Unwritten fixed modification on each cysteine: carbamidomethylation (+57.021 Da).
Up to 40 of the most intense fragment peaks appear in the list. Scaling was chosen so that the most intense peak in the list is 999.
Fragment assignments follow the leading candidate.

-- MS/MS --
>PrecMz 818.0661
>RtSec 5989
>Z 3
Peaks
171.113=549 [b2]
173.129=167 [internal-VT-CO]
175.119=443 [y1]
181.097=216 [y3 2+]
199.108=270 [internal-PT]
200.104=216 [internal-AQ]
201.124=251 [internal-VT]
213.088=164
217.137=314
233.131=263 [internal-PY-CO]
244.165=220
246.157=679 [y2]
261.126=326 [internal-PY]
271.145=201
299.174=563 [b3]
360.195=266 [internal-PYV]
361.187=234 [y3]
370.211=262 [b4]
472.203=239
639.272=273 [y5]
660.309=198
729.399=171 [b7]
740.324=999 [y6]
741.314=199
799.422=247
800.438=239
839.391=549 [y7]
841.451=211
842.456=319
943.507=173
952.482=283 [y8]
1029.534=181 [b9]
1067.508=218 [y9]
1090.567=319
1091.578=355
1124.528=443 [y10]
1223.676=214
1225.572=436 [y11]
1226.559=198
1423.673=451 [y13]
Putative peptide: VAQAPYVWNPTTGDLVTYDDAR (confident, 99%)
PTMs: none
Chemical formula: C110H162N28O36
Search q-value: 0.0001
Precursor neutral mass: 2451.176 Da

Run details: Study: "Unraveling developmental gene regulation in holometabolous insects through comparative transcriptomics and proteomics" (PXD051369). Source organism: Bombyx mori. Experimental condition: material: whole animal; time: pupa, day 3 post-pupation; stage: pupa. Protease used: trypsin. Instrument: Orbitrap Exploris 480 (fragmentation by HCD).